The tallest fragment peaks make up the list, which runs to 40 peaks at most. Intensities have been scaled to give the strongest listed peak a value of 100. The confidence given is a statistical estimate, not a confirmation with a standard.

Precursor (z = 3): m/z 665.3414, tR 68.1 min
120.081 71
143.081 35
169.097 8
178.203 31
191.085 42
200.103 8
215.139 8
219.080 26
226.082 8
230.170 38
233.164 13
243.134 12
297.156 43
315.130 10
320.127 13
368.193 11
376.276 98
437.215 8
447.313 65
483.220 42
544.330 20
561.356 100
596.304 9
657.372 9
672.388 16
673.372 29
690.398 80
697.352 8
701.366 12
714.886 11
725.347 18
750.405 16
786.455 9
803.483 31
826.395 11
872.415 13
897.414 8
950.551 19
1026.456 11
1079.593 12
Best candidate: SMTPAQADLEFLENAK[TMT6plex], probability 99%
Mods: a TMT 6/10/11-plex tag on K16
Molecular formula: C84[13C]4H141N20[15N]O29S
Error: -0.3 ppm
Share of listed intensity explained: 81%
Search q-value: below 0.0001
From protein: Protein 4.1 (Epb41, P48193)
Measured neutral mass: 1993.002 Da
Order not fixed by the main ion series: S1-M2, P4-L9
Fragment ions: 376.276 [y1], 447.313 [y2], 561.356 [y3], 690.398 [y4], 803.483 [y5], 950.551 [y6], 1079.593 [y7], 219.080 [b2], 320.127 [b3], 544.330 [y3-NH3], 672.388 [y4-H2O], 673.372 [y4-NH3], 786.455 [y5-NH3], 897.414 [b9-H2O], 1026.456 [b10-H2O], 191.085 [a2], 169.097 [PA internal], 200.103 [AQ internal], 215.139 [LE-CO internal], 243.134 [LE internal], 297.156 [PAQ internal], 315.130 [QAD internal], 368.193 [PAQA internal], 483.220 [PAQAD internal], 596.304 [PAQADL internal], 120.081 [immonium F], 230.170 [intact tag]

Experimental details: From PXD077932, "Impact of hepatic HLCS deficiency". Species: Mus musculus. Experimental condition: run type: fraction series; material: liver; genotype: Hlcs floxed; time: 24 h fasted; tmt mix: eGFP-injected control and iCre-injected Hlcs liver knockout; fraction: 20. Proteins were proteolysed with trypsin. Instrument: Orbitrap Fusion Lumos; fragmentation: HCD.